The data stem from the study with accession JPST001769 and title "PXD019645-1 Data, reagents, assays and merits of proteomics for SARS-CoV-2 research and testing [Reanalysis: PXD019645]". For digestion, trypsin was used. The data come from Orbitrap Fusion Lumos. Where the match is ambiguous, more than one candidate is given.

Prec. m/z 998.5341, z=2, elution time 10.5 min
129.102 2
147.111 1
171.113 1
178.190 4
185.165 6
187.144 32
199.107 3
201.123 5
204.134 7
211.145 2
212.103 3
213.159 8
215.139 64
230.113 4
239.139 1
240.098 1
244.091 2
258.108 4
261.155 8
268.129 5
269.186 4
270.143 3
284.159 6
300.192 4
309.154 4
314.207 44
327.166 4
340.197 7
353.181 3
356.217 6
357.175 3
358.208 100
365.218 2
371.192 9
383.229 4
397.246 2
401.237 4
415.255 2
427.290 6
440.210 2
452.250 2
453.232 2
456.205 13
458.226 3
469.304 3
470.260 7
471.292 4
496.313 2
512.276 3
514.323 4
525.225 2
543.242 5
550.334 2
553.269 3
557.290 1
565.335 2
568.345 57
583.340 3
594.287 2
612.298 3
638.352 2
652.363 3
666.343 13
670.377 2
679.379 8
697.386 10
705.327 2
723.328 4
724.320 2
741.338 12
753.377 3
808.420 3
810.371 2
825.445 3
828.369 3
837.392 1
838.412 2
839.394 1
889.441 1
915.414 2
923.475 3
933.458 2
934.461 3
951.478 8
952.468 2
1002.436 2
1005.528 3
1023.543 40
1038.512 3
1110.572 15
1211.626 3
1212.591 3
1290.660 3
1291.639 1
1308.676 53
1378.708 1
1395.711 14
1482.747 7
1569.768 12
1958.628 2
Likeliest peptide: TLVLSSSPTSPTQEPLPGGK, 99%
Formula: C87H146N22O31
Backbone bonds with an ion: 17 of 19
Measured neutral mass: 1995.054 Da
Residues whose order the peaks leave open: T1-L2, P11-T12
Fragment assignments: 129.102 y1-H2O, 147.111 y1, 171.113 internal PT-CO, 185.165 internal LV-CO, 187.144 a2, 199.107 internal PT, 201.123 internal LS, 204.134 y2, 211.145 internal PL, 212.103 internal PGG, 213.159 internal LV, 215.139 b2, 230.113 internal TQ, 240.098 internal QE-H2O, 258.108 internal QE, 261.155 y3, 300.192 internal VLS, 309.154 internal PTQ-H2O, 314.207 b3, 327.166 internal PTQ, 340.197 y4-H2O, 358.208 y4, 365.218 internal PLPG, 427.290 b4, 456.205 internal PTQE, 471.292 y5, 496.313 b5-H2O, 512.276 y10(2+), 514.323 b5, 568.345 y6, 583.340 b6-H2O, 612.298 internal PTSPTQ, 666.343 internal PTQEPL, 670.377 b7-H2O, 679.379 y7-H2O, 697.386 y7, 808.420 y8-NH3, 825.445 y8, 1005.528 y10-H2O, 1023.543 y10, 1110.572 y11, 1211.626 y12, 1290.660 y13-H2O, 1291.639 y13-NH3, 1308.676 y13, 1395.711 y14, 1482.747 y15, 1569.768 y16